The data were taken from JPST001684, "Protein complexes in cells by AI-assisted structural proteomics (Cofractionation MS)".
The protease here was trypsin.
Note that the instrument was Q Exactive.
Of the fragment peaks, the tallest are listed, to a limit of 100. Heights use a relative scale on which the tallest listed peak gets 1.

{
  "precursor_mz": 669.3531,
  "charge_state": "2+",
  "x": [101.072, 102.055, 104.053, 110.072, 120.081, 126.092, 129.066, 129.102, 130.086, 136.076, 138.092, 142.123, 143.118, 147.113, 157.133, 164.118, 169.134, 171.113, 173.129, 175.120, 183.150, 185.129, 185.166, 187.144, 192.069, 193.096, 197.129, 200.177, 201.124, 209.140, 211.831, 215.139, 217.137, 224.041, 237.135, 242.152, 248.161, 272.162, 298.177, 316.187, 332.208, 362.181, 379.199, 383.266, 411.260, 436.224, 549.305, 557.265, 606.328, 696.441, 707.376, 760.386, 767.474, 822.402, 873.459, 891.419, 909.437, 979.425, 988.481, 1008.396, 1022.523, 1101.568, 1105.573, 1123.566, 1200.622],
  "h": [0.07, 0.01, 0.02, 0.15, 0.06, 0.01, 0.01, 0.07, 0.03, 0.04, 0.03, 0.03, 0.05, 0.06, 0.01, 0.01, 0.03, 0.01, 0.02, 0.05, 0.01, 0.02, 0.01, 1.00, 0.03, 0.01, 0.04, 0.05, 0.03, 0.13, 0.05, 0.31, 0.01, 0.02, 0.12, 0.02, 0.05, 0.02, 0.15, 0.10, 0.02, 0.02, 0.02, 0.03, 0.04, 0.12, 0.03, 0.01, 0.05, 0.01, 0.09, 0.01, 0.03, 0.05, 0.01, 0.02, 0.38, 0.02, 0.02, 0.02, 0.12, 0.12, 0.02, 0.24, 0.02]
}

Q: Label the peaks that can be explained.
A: a2 (187.144), y9 (909.437), b2 (215.139), y11 (1123.566), b3-H2O (298.177), y4 (436.224), y10 (1022.523), b3 (316.187), y7 (707.376), y1-H2O (129.102), y1 (147.113), y6 (606.328), internal-GI-CO (143.118), y8 (822.402), y2 (248.161), b4-H2O (411.260), b2-H2O (197.129), y1-NH3 (130.086), internal-IS (201.124), y5 (549.305), imm M (104.053), internal-IS-CO (173.129), y9-H2O (891.419), internal-TGI (272.162), y3 (379.199), internal-GI (171.113)

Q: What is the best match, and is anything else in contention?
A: TLTISDTGIGMTK
Estimated confidence: confident, 99%

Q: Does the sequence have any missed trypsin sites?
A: None present.

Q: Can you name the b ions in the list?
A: b2 and b3.

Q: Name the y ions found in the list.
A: y1, y2, y3, y4, y5, y6, y7, y8, y9, y10 and y11.